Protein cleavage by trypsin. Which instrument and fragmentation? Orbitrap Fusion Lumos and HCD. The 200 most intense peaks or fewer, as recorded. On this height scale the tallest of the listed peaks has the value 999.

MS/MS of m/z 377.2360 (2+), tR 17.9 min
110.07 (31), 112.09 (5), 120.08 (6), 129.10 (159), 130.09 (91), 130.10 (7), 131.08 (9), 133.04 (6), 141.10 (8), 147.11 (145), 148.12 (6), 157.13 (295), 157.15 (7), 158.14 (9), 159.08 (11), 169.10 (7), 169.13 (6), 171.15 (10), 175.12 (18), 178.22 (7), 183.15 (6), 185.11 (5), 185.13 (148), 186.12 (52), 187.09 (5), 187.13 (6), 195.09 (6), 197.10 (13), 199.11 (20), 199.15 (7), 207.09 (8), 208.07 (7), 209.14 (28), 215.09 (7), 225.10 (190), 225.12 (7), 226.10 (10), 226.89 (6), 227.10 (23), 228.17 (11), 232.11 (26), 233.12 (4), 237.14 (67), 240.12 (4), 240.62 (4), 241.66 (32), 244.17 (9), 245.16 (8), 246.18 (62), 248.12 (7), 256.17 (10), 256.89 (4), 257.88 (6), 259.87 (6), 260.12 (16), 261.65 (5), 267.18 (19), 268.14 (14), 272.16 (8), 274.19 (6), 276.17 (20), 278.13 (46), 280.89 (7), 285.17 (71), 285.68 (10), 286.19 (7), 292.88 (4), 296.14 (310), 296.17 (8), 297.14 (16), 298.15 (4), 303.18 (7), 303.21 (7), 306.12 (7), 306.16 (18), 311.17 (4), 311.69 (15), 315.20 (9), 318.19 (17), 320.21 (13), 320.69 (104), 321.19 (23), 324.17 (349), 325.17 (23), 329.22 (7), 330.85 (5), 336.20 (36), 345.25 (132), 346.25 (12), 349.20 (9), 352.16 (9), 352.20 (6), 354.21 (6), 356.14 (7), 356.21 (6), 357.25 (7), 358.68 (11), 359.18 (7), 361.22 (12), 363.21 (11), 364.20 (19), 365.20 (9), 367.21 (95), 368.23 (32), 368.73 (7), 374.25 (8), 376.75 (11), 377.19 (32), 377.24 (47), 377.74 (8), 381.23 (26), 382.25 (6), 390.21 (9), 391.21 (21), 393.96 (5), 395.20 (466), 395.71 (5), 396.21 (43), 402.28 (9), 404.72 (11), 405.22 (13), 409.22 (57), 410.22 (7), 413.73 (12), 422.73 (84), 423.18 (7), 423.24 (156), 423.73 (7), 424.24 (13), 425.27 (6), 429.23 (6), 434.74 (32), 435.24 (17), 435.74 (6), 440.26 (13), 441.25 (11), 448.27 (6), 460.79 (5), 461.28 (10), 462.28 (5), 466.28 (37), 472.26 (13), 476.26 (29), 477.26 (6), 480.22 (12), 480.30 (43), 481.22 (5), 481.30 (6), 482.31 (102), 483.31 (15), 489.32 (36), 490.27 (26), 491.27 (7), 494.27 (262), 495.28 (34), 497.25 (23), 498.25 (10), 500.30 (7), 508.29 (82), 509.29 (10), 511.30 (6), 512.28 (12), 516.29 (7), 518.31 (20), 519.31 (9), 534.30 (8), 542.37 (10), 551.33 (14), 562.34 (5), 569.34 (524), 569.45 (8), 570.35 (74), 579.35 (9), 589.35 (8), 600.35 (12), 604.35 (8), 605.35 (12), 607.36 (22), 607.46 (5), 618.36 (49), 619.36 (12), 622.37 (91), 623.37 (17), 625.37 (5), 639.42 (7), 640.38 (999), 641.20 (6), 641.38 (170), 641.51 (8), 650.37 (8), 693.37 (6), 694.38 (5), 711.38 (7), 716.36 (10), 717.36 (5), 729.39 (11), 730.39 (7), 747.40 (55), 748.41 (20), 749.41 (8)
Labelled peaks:
| m/z | ion |
|---|---|
| 147.11 | y1 |
| 246.18 | y2 |
| 345.25 | y3 |
| 482.31 | y4 |
| 241.66 | y4++ |
| 569.34 | y5 |
| 285.17 | y5++ |
| 640.38 | y6 |
| 320.69 | y6++ |
| 185.13 | b2 |
| 272.16 | b3 |
| 409.22 | b4 |
| 508.29 | b5 |
| 607.36 | b6 |
| 129.10 | y1-H2O |
| 130.09 | y1-NH3 |
| 228.17 | y2-H2O |
| 551.33 | y5-H2O |
| 276.17 | y5-H2O++ |
| 622.37 | y6-H2O |
| 311.69 | y6-H2O++ |
| 391.21 | b4-H2O |
| 589.35 | b6-H2O |
| 157.13 | a2 |
| 244.17 | a3 |
| 381.23 | a4 |
| 480.30 | a5 |
| 368.23 | p-H2O++ |
| 131.08 | AS-CO internal |
| 159.08 | AS internal |
| 171.15 | VV-CO internal |
| 197.10 | SH-CO internal |
| 199.15 | VV internal |
| 207.09 | SH-H2O internal |
| 209.14 | HV-CO internal |
| 225.10 | SH internal |
| 237.14 | HV internal |
| 278.13 | ASH-H2O internal |
| 296.14 | ASH internal |
| 306.16 | SHV-H2O internal |
| 324.17 | SHV internal |
| 336.20 | HVV internal |
| 395.20 | ASHV internal |
| 423.24 | SHVV internal |
| 110.07 | imm(H) |
| 130.10 | y1-H2O 13C |
| 148.12 | y1 13C |
| 158.14 | a2 13C |
| 226.10 | SH internal 13C |
| 285.68 | y5++ 13C |
| 297.14 | ASH internal 13C |
| 321.19 | y6++ 13C |
| 325.17 | SHV internal 13C |
| 346.25 | y3 13C |
| 396.21 | ASHV internal 13C |
| 410.22 | b4 13C |
| 424.24 | SHVV internal 13C |
| 481.30 | a5 13C |
| 483.31 | y4 13C |
| 509.29 | b5 13C |
| 570.35 | y5 13C |
| 623.37 | y6-H2O 13C |
| 641.38 | y6 13C |
Interpretation: IASHVVK (0.99)
Error: +3.9 ppm
Matched intensity: 74%
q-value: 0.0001
Measured neutral mass: 752.457 Da
Another precursor seems to contribute: GKVPEESVRK [z=3] - b2 186.12, b4 382.25, y3 402.28, y4 489.32, y5 618.36, y6 747.40